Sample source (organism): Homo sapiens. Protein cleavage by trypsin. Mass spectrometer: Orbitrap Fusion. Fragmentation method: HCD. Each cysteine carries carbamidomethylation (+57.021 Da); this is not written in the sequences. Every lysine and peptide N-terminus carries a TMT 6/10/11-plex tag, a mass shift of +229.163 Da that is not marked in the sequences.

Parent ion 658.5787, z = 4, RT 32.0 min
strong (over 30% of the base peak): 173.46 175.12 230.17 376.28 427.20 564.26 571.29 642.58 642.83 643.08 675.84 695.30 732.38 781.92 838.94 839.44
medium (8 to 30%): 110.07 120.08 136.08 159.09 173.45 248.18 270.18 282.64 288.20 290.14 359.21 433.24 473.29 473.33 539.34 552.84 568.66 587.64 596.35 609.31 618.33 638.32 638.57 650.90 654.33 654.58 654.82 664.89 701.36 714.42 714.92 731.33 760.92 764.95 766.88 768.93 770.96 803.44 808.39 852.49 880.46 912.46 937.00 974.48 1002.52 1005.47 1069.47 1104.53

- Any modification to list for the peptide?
  Yes: oxidation on M11.

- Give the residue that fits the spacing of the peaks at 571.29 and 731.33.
  The gap amounts to 160.04; the matching residue is cysteine (C) with carbamidomethylation at residue mass 160.03.

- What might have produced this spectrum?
  EPDCFKDIVNM[+15.9949]LMHHDR [99%]

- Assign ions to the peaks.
  - 110.07: immonium H
- 120.08: immonium F
- 175.12: y1
- 230.17: tag ion
- 282.64: y4 2+
- 290.14: y2
- 359.21: b1
- 427.20: y3
- 473.29: int(KD)
- 564.26: y4
- 571.29: b3
- 618.33: b6 2+
- 642.58: precursor-CH4SO 4+
- 642.83: precursor-CH4SO 4+ iso1
- 643.08: precursor-CH4SO 4+ iso2
- 654.33: precursor-NH3 4+
- 654.58: precursor-NH3 4+ iso1
- 654.82: precursor-NH3 4+ iso2
- 675.84: b7 2+
- 695.30: y5
- 731.33: b4
- 732.38: b8 2+
- 781.92: b9 2+
- 808.39: y6
- 838.94: b10 2+
- 839.44: b10 2+ iso1
- 912.46: b11 2+
- 1005.47: y8-CH4SO
- 1069.47: y8
- 1104.53: y9-CH4SO

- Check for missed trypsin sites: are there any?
  Missed cleavages: 1; C-terminal to K6.

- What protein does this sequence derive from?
  Glycogen phosphorylase, brain form (PYGB, P11216), residues 755 to 771.

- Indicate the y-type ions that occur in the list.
  y1, y2, y3, y4, y5, y6 and y8.

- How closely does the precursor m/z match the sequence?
  The mass error is +1.8 ppm, as the calculated m/z is 658.5775.